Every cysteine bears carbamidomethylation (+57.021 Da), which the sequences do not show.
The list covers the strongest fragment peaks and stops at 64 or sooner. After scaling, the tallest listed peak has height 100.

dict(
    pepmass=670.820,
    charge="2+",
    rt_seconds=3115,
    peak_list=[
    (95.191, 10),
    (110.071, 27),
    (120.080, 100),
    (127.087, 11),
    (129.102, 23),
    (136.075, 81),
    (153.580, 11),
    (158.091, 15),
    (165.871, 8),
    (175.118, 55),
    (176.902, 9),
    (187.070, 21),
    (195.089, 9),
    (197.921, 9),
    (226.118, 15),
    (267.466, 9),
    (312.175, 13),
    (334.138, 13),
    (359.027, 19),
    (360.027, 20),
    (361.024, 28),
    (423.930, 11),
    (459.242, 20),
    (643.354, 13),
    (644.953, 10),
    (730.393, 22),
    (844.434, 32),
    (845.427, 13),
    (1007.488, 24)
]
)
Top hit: EGFYNGTIFHR
Match probability: 0.99
Other possibilities: none found
Chemical formula: C62H85N17O17
Theoretical neutral mass: 1339.6309 Da
Cleavages seen: 7 of 10
From protein: Peptidyl-prolyl cis-trans isomerase (ppiA, A0A0K2G8B9)
Position in protein: 86-96
Protein's organism: Nitrospira moscoviensis
Peak annotations:
175.118: y1 +R
312.175: y2 +H
459.242: y3 +F
730.393: y6 +GTI
844.434: y7 +N
1007.488: y8 +Y
187.070: b2 +EG
334.138: b3 +F
158.091: y1-17
110.071: immonium H
120.080: immonium F
136.075: immonium Y

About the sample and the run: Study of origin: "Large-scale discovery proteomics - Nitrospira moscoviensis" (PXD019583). Organism of origin: Nitrospira moscoviensis. Conditions of this sample: run type: fraction series; strain: M-1; genome: NZ_CP011801.1; material: cells; medium: NOB mineral salts medium with nitrite; setting: membrane bioreactor, steady state; extract: soluble protein fraction, high pH reversed-phase fractionated; fraction: high pH fraction 5. Protease used: trypsin. Which instrument? Q Exactive.